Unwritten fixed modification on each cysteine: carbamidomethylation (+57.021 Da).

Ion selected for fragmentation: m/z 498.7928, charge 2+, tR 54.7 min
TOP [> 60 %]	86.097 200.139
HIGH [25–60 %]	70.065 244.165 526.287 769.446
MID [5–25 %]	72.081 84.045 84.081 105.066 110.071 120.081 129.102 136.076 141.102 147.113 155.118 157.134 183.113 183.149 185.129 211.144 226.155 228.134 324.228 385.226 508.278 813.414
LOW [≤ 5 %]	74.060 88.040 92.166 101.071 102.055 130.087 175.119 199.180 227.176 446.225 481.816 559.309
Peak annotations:
70.065  immonium P
84.081  immonium K-NH3
86.097  immonium L/I
88.040  immonium D
129.102  y1-H2O
130.087  y1-NH3
147.113  y1
183.149  int IP-CO
199.180  int LI-CO
200.139  a2
211.144  int IP
226.155  y2-H2O
227.176  int LI
228.134  b2
244.165  y2
324.228  int IPL
385.226  y7 2+
446.225  y4
526.287  int PLISD
559.309  y5
769.446  y7
Peptide: NIPLISDPK - 99%
Modified residues: none
Precursor error: +5.9 ppm
Matched intensity: 76%
Bond coverage: 5 of 8
Source protein: Peroxiredoxin-1 (Prdx1, P35700)
Position in protein: 101-109
Organism: Mus musculus
Observed mass: 995.571 Da
Specificity: one end was not made by the enzyme
Residues the ladder does not order: N1-I2, P3-L4, S6-D7

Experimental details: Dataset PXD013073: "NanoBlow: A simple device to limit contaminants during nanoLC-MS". organism=Mus musculus. The sample: material: brain tryptic digest; dose: 100 ng peptide injected. Proteins were proteolysed with trypsin. Instrument and fragmentation method: Q Exactive, HCD.